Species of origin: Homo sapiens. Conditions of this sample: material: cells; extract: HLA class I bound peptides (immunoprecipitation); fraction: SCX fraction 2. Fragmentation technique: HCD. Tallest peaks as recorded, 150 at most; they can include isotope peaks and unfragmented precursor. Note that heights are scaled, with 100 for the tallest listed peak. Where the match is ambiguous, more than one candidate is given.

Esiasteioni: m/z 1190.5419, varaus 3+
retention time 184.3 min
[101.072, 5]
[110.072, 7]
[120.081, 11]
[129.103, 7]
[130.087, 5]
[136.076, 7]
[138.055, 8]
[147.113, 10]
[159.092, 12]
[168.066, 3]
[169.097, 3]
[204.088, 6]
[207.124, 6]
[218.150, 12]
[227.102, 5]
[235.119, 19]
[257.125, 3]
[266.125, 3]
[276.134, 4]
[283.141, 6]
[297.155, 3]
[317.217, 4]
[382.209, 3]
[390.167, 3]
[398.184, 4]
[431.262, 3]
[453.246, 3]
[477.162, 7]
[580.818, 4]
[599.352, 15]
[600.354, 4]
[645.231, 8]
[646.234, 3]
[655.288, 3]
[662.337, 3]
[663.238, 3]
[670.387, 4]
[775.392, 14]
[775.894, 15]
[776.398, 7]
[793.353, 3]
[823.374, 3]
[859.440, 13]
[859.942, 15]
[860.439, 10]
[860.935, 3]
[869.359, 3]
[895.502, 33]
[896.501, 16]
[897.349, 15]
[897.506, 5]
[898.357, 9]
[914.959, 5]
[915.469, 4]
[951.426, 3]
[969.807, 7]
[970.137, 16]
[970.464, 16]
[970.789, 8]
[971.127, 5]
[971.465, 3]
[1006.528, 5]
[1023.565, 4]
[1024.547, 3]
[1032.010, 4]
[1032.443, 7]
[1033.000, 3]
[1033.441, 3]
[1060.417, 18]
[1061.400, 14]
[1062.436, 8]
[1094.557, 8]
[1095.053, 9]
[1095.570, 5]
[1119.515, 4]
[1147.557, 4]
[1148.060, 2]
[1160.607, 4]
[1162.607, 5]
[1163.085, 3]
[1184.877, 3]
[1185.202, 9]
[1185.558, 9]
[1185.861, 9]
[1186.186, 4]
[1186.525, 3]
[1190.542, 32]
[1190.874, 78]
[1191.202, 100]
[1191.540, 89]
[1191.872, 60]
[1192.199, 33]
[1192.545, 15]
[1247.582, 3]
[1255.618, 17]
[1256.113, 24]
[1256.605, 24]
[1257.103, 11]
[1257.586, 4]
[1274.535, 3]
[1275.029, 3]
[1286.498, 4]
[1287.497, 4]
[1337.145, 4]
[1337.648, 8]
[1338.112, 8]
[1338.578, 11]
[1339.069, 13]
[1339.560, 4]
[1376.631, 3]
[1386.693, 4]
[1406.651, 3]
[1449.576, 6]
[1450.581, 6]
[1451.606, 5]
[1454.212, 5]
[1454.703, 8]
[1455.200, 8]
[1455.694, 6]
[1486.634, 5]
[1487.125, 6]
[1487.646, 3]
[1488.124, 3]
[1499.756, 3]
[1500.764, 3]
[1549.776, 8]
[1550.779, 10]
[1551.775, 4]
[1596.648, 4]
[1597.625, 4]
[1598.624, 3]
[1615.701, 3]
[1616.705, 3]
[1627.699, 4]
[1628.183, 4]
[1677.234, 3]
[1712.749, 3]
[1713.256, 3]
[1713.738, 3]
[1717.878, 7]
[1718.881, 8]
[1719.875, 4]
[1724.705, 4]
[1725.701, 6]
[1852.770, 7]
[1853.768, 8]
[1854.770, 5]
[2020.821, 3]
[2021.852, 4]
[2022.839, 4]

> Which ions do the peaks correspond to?
147.113: y1 +K
218.150: y2 +A
317.217: y3 +V
431.262: y4 +N
599.352: y6 +PA
670.387: y7 +A
895.502: y9 +PQ
1023.565: y10 +Q
1160.607: y11 +H
580.818: y11(2+)
662.337: y12(2+) +Y
1549.776: y14 +PE
775.392: y14(2+)
1717.878: y16 +PA
859.440: y16(2+)
1255.618: y22(2+)
1337.145: y23(2+) +Y
1454.212: y25(2+) +PH
477.162: b4
663.238: b5 +W
897.349: b7 +PH
1060.417: b8 +Y
1286.498: b10 +PE
1449.576: b11 +Y
1596.648: b12 +F
1724.705: b13 +Q
1852.770: b14 +Q
2020.821: b16 +PA
129.103: y1-H2O
130.087: y1-NH3
1006.528: y10-NH3
914.959: y17-NH3(2+)
645.231: b5-H2O
869.359: a7
1184.877: precursor-NH3(3+)
1190.542: precursor(3+)
169.097: internal-PA
207.124: internal-PH-CO
227.102: internal-PE
235.119: internal-PH
257.125: internal-QQ
266.125: internal-HQ
276.134: internal-FQ
283.141: internal-PAN
297.155: internal-QPA
382.209: internal-PANV
390.167: internal-YPE
398.184: internal-PHY
453.246: internal-PANVA
655.288: internal-PEYHQ
793.353: internal-PEYFQQ
101.072: immonium Q
110.072: immonium H
120.081: immonium F
136.076: immonium Y
159.092: immonium W
600.354: y6 13C
646.234: b5-H2O 13C
775.894: y14(2+) 13C
776.398: y14(2+) 13C2
859.942: y16(2+) 13C
860.439: y16(2+) 13C2
860.935: y16(2+) 13C3
896.501: y9 13C
897.506: y9 13C2
898.357: b7 13C
915.469: y17-NH3(2+) 13C
1185.202: precursor-NH3(3+) 13C
1190.874: precursor(3+) 13C
1191.202: precursor(3+) 13C2
1191.540: precursor(3+) 13C3
1256.113: y22(2+) 13C
1256.605: y22(2+) 13C2
1257.103: y22(2+) 13C3
1287.497: b10 13C
1337.648: y23(2+) 13C
1450.581: b11 13C
1454.703: y25(2+) 13C
1455.200: y25(2+) 13C2
1455.694: y25(2+) 13C3
1550.779: y14 13C
1551.775: y14 13C2
1718.881: y16 13C
1719.875: y16 13C2
1725.701: b13 13C
1853.768: b14 13C
1854.770: b14 13C2

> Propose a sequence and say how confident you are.
[-17.0265]-QYDSWPHYPEYFQQPAPEYHQPQAPANVAK
ID confidence: firm, 99%

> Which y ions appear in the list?
y1, y2, y3, y4, y6, y7, y9, y10, y11, y12, y14, y16, y22, y23 and y25.

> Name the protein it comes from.
Lysyl oxidase homolog 2 (LOXL2, Q9Y4K0), residues 26 to 55.